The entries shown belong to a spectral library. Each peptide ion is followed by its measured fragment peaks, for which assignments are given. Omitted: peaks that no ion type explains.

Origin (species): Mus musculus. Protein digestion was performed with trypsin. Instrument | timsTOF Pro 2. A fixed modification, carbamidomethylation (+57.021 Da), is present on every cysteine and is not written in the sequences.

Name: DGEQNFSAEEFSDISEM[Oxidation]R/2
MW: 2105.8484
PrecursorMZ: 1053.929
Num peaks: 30
274.10 104 a3
430.15 278 b4
451.20 153 y3
526.19 75 b5-H2O
527.17 82 b5-NH3
538.23 999 y4
544.19 177 b5
651.31 72 y5
663.27 169 a6
674.24 243 b6-NH3
691.27 642 b6
766.34 396 y6
778.31 134 b7
821.34 140 a8
832.31 155 b8-NH3
849.34 94 b8
853.37 522 y7
894.87 145 y15-NH3^2
961.35 107 b9-NH3
978.36 178 b9
1000.44 570 y8
1044.93 280 p-H2O^2
1107.42 96 b10
1129.48 304 y9
1254.49 84 b11
1255.48 89 b11 iso1
1258.53 313 y10
1329.55 300 y11
1398.58 121 y12-H2O
1416.60 552 y12
P(correct): 0.99

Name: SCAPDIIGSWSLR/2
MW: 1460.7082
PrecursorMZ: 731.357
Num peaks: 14
248.07 175 b2
319.11 69 b3
397.21 123 internal-APDI
572.31 384 y10^2
598.83 40 y11-H2O^2
626.26 59 b6-H2O
648.35 60 y5
687.37 89 y6-H2O
705.36 798 y6
818.45 452 y7
931.54 222 y8
1046.57 270 y9
1143.62 999 y10
1214.65 173 y11
P(correct): 0.99

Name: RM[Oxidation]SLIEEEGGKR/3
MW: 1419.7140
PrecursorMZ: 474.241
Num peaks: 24
360.24 197 y3
363.18 83 a3
391.17 428 b3
393.69 136 y7-H2O^2
400.23 149 y4-NH3
417.25 887 y4
440.26 508 b4-CH4SO
476.26 331 a4
504.26 654 b4
546.30 423 y5
553.34 266 b5-CH4SO
589.35 256 a5
617.35 479 b5
657.33 73 y6-H2O
658.31 86 y6-NH3
675.34 852 y6
682.39 134 b6-CH4SO
746.38 132 b6
786.37 420 y7-H2O
804.38 999 y7
847.43 131 a7
875.43 105 b7
917.47 140 y8
997.49 62 b9-CH4SO
P(correct): 0.99